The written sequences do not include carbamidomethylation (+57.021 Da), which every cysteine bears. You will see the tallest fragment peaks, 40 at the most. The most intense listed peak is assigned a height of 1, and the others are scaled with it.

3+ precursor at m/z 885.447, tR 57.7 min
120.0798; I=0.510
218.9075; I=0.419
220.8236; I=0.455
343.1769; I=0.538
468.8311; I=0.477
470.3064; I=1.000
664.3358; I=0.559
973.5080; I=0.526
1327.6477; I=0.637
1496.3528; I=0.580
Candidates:
* SLKDFQVAFGSFPQELQM[Oxidation]DPVVR	60%
* something else	40%
Measured neutral mass: 2653.319 Da
Assigned peaks:
120.0798; I=0.510 immonium F
218.9075; I=0.419 none
220.8236; I=0.455 none
343.1769; I=0.538 none
468.8311; I=0.477 none
470.3064; I=1.000 y4
664.3358; I=0.559 b12^2
973.5080; I=0.526 y8
1327.6477; I=0.637 b12
1496.3528; I=0.580 none

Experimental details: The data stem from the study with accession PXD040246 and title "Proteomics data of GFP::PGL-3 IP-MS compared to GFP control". This one is from Caenorhabditis elegans. Proteolysis was carried out with trypsin. MS instrument: Orbitrap Exploris 480 | fragmentation: HCD.